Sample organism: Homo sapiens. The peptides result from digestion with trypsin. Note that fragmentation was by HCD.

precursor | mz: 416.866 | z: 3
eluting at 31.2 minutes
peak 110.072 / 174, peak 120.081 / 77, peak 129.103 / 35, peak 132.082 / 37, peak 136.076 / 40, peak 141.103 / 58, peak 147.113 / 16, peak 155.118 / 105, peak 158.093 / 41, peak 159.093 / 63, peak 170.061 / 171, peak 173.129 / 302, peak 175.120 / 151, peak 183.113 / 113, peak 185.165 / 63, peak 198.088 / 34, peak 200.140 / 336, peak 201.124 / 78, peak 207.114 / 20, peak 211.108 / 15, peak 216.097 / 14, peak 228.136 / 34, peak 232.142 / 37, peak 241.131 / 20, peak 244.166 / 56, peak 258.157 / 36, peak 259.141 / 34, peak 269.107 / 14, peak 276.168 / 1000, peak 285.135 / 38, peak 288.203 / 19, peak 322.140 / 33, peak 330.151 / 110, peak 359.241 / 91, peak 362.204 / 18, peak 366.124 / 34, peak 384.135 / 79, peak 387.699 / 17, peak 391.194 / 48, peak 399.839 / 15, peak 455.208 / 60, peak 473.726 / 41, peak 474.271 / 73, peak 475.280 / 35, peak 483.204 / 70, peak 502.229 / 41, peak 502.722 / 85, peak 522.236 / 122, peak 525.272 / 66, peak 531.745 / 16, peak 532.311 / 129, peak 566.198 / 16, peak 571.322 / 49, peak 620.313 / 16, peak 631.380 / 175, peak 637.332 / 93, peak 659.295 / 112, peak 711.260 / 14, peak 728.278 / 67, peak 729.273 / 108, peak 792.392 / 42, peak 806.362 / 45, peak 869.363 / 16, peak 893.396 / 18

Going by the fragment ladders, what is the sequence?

The neutral mass is 1247.576 Da for the 3+ precursor at m/z 416.866.

y ladder from the C-terminus, baseline water + proton = 19.018:
y1 175.120: +156.102 = R
y2 276.168: +101.048 = T
y3 391.194: +115.026 = D
y4 522.236: +131.042 = M
y5 659.295: +137.059 = H
y6 806.362: +147.067 = F
y7 893.396: +87.034 = S
MH+ - last y ion: 355.19 = a gap, not read here

Combined: {355.19}SFHMDTR. These steps give only the mass of each gap.

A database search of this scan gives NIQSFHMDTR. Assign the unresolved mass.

355.19: NIQ, 355.186 by calculation
The whole peptide comes to 1247.572 Da, against 1247.576 measured.

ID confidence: secure, 99%
Peak annotations: 175.120 is y1, 276.168 is y2, 391.194 is y3, 522.236 is y4, 659.295 is y5, 330.151 is y5^2, 806.362 is y6, 893.396 is y7, 228.136 is b2, 158.093 is y1-17, 258.157 is y2-18, 259.141 is y2-17, 502.229 is y8-18^2, 502.722 is y8-17^2, 211.108 is b2-17, 200.140 is a2, 198.088 is internal QS-18, 216.097 is internal QS, 269.107 is internal HM, 285.135 is internal FH, 384.135 is internal HMD, 110.072 is imm(H), 120.081 is imm(F)